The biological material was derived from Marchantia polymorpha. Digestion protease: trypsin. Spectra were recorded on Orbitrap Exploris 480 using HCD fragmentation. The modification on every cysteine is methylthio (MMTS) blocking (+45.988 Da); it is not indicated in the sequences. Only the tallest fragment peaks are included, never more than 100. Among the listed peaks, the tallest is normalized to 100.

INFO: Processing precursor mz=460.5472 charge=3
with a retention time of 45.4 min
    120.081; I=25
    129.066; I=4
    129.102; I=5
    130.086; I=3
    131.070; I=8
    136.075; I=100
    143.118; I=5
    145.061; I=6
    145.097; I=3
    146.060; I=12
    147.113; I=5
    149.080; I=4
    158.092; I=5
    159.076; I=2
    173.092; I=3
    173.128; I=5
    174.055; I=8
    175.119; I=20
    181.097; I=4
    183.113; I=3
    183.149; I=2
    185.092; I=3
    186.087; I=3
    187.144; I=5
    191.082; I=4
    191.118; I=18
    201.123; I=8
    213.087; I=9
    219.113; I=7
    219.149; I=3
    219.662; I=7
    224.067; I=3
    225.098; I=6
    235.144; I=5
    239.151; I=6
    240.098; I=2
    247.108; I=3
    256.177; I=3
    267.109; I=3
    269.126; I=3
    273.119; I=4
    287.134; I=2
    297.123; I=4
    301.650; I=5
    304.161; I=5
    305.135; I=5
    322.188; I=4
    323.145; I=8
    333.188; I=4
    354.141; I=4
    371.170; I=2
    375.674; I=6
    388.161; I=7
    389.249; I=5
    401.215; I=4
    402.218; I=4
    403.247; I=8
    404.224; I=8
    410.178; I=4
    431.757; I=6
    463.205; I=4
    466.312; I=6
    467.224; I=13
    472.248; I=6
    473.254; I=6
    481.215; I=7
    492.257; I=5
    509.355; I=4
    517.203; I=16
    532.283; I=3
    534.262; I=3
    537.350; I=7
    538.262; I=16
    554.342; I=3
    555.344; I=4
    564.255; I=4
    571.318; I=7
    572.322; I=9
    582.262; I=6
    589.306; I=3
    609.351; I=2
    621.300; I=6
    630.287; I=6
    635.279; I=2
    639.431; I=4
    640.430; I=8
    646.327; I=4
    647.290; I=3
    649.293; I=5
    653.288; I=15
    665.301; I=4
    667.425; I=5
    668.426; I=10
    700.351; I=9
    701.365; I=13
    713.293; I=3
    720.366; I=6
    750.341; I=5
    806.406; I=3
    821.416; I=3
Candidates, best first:
1. YSHEIPDAYER: 90%
Monoisotopic mass: 1378.6153 Da; Mass error: +3.2 ppm; Share of listed intensity explained: 33%; Cleavages seen: 8 of 10; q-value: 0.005; Order taken from the database: Y1-H3
Fragment ions: y1 = 175.119, y2 = 304.161, y3 = 467.224, y4 = 538.262, y5 = 653.288, y6 = 750.341, y6++ = 375.674, b3 = 388.161, b4 = 517.203, b5 = 630.287, y1-NH3 = 158.092, y2-NH3 = 287.134, y5-H2O = 635.279, int. SHE = 354.141, imm(Y) = 136.075